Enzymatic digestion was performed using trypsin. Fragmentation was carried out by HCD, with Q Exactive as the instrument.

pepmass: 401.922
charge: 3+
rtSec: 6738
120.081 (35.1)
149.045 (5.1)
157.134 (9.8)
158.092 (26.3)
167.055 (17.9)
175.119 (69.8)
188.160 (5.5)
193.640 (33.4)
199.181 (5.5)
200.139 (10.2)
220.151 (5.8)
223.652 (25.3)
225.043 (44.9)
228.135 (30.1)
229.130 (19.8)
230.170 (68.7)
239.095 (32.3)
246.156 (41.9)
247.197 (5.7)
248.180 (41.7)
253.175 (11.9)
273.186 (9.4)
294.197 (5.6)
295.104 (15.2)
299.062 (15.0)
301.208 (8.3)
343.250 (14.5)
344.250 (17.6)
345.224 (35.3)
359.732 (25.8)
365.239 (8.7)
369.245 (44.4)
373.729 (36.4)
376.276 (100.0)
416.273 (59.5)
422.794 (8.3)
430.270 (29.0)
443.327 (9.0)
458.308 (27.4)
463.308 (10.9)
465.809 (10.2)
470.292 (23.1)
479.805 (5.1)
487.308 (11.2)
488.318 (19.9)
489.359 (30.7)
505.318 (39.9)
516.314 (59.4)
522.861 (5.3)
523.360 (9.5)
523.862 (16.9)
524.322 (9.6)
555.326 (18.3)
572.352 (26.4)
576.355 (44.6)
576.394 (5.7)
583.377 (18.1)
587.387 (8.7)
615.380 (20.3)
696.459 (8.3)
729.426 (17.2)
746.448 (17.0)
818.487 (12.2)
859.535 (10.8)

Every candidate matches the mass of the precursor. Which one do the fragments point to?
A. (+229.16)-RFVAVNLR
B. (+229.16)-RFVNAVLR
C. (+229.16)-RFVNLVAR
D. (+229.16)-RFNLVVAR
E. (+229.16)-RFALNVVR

Answer: C
Matched fragment ions of the b and y series: 4 for A, 7 for B, 12 for C, 8 for D and 4 for E.

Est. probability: 0.99
Fragment ions: {"immonium F": 120.081, "y1-NH3": 158.092, "y1": 175.119, "b1++": 193.640, "y2-NH3": 229.130, "cleaved tag": 230.170, "y2": 246.156, "y3": 345.224, "b4++": 373.729, "b5++": 430.270, "y4": 458.308, "b6++": 479.805, "b2-NH3": 516.314, "y5-NH3": 555.326, "y5": 572.352, "b3-NH3": 615.380, "b4-NH3": 729.426, "b4": 746.448, "y7": 818.487, "b5": 859.535}